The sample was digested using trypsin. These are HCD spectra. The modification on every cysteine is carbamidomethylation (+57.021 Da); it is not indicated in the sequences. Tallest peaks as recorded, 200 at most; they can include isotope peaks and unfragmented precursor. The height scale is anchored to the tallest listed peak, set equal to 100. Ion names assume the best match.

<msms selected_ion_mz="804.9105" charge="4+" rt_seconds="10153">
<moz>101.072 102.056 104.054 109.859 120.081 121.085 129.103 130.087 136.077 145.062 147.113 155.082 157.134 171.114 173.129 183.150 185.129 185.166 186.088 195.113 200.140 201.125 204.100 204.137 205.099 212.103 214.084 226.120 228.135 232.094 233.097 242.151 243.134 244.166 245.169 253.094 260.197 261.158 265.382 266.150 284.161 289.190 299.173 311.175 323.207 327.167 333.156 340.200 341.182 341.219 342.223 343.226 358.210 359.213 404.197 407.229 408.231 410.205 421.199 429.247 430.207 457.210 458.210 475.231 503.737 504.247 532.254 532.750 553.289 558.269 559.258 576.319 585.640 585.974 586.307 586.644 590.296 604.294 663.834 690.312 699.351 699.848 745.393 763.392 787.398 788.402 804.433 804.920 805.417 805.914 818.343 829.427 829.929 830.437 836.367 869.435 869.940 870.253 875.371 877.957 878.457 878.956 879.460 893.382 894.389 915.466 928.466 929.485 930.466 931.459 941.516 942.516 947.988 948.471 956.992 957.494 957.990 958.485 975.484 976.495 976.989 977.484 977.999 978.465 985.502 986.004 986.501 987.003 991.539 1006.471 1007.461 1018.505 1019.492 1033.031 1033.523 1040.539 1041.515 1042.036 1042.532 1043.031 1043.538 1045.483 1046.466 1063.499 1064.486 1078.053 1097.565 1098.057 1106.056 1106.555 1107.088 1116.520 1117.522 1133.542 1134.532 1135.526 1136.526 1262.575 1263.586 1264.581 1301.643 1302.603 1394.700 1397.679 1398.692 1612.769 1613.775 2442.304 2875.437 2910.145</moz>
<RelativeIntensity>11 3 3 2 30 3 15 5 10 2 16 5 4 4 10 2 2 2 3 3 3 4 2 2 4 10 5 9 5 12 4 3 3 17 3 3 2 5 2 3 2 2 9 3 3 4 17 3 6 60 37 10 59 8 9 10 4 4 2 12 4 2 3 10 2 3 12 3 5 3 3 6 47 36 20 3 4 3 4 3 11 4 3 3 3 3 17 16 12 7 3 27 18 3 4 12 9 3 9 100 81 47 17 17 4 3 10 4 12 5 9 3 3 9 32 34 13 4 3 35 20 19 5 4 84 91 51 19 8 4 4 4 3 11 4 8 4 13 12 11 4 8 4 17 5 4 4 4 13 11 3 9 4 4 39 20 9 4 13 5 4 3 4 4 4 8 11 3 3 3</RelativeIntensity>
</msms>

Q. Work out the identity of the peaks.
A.
* 147.11 = y1
* 261.16 = y2
* 358.21 = y3
* 429.25 = y4
* 576.32 = y5
* 930.47 = y9
* 745.39 = y14++
* 829.43 = y16++
* 553.29 = y16+++
* 877.96 = y17++
* 585.64 = y17+++
* 928.47 = y18++
* 956.99 = y19++
* 985.50 = y20++
* 1042.04 = y21++
* 1106.06 = y23++
* 205.10 = b2
* 333.16 = b3
* 404.20 = b4
* 475.23 = b5
* 836.37 = b8
* 893.38 = b9
* 1006.47 = b10
* 1063.50 = b11
* 1134.53 = b12
* 1394.70 = b29++
* 129.10 = y1-H2O
* 130.09 = y1-NH3
* 340.20 = y3-H2O
* 341.18 = y3-NH3
* 869.44 = y17-NH3++
* 947.99 = y19-H2O++
* 948.47 = y19-NH3++
* 976.50 = y20-H2O++
* 1033.03 = y21-H2O++
* 1097.57 = y23-NH3++
* 458.21 = b5-NH3
* 558.27 = b6-H2O
* 559.26 = b6-NH3
* 818.34 = b8-H2O
* 875.37 = b9-H2O
* 1045.48 = b11-H2O
* 1046.47 = b11-NH3
* 1116.52 = b12-H2O
* 155.08 = int. PG
* 157.13 = int. AI-CO
* 171.11 = int. GI
* 185.13 = int. AI
* 186.09 = int. GQ
* 195.11 = int. PP
* 212.10 = int. PN
* 226.12 = int. APG
* 228.14 = int. GIG
* 233.10 = int. TM
* 242.15 = int. IGA
* 266.15 = int. PPA
* 299.17 = int. GIGA
* 101.07 = immonium Q
* 102.06 = immonium E
* 104.05 = immonium M
* 120.08 = immonium F
* 121.09 = immonium F isotope
* 359.21 = y3 isotope
* 585.97 = y17+++ isotope
* 586.31 = y17+++ 2nd isotope
* 586.64 = y17+++ 3rd isotope
* 829.93 = y16++ isotope
* 830.44 = y16++ 2nd isotope
* 869.94 = y17-NH3++ isotope
* 878.46 = y17++ isotope
* 878.96 = y17++ 2nd isotope
* 879.46 = y17++ 3rd isotope
* 894.39 = b9 isotope
* 957.49 = y19++ isotope
* 957.99 = y19++ 2nd isotope
* 958.49 = y19++ 3rd isotope
* 976.99 = y20-H2O++ isotope
* 977.48 = y20-H2O++ 2nd isotope
* 986.00 = y20++ isotope
* 986.50 = y20++ 2nd isotope
* 987.00 = y20++ 3rd isotope
* 1042.53 = y21++ isotope
* 1043.03 = y21++ 2nd isotope
* 1043.54 = y21++ 3rd isotope
* 1098.06 = y23-NH3++ isotope
* 1106.56 = y23++ isotope
* 1117.52 = b12-H2O isotope
* 1135.53 = b12 isotope
* 1136.53 = b12 2nd isotope

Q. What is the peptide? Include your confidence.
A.
1. FGQAATMEGIGAIGGTPPAFNRAAPGAEFAPNK 99%

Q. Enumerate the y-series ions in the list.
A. y1, y2, y3, y4, y5, y9, y14, y16, y17, y18, y19, y20, y21 and y23.

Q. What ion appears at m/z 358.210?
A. m/z 358.210 corresponds to y3, i.e. the last 3 residues (PNK), charge 1+.

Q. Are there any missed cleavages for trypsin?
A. 1 missed, following R22.

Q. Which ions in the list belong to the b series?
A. b2, b3, b4, b5, b8, b9, b10, b11, b12 and b29.